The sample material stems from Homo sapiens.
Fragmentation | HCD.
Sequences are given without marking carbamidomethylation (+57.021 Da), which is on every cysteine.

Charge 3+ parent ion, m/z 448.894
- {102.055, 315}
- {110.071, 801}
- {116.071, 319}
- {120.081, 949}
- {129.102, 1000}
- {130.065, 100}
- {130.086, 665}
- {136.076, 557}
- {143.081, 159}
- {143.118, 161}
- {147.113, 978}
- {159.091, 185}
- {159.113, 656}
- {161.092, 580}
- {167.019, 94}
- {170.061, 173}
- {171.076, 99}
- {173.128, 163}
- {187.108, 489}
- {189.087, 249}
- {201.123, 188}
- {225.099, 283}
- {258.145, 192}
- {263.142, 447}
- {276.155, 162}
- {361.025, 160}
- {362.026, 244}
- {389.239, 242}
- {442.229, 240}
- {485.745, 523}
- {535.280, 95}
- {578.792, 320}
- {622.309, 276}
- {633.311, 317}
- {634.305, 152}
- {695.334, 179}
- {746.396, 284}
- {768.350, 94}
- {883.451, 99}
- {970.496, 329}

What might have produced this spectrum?
TSSVSHIEDLEK
P(correct): 0.99
Lower-ranked matches: none

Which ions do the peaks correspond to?
102.055  immonium E
110.071  immonium H
129.102  y1-H2O
130.086  y1-NH3
147.113  y1
159.113  int. SV-CO
161.092  a2
171.076  b2-H2O
187.108  int. SV
189.087  b2
225.099  int. SH
258.145  y2-H2O
276.155  y2
389.239  y3
442.229  y7++
485.745  y8++
535.280  y9++
578.792  y10++
622.309  y11++
633.311  y5
746.396  y6
883.451  y7

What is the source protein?
Pyridoxal-dependent decarboxylase domain-containing protein 1 (PDXDC1, Q6P996), residues 720 to 731.

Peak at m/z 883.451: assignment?
m/z 883.451 corresponds to y7, i.e. the last 7 residues (HIEDLEK), charge 1+.

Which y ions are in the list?
y1, y2, y3, y5, y6, y7, y8, y9, y10 and y11.

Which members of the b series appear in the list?
b2.